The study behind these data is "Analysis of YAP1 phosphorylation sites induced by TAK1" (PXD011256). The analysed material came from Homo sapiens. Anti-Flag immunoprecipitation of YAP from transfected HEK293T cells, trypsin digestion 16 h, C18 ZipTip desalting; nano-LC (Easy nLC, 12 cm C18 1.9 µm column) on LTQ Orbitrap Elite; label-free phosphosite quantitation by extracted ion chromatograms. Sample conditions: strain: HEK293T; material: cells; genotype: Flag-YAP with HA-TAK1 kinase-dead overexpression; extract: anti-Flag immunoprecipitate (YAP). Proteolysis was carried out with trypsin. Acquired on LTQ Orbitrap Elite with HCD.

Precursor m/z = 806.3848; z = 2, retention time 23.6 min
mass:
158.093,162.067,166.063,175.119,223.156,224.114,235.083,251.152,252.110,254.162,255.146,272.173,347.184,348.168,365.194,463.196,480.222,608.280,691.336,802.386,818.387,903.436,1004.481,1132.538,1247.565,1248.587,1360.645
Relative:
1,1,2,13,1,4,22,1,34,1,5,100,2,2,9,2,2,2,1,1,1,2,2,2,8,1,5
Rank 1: NHIDQTTTWQDPR (prob. 99%)
Theoretical neutral mass: 1610.7437 Da
Intensity explained: 97%
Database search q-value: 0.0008
Organism: Homo sapiens
Measured neutral mass: 1610.755 Da
Peptide ends: one end was not made by the enzyme
Order taken from the database: N1-H2, T8-D11
Annotated peaks: y1-NH3 (158.093); y1 (175.119); internal-HI-CO (223.156); a2 (224.114); b2-NH3 (235.083); internal-HI (251.152); b2 (252.110); y2-H2O (254.162); y2-NH3 (255.146); y2 (272.173); b3-H2O (347.184); b3-NH3 (348.168); b3 (365.194); b4-NH3 (463.196); b4 (480.222); b5 (608.280); y6 (802.386); y7 (903.436); y8 (1004.481); y9 (1132.538); y10 (1247.565); y11 (1360.645)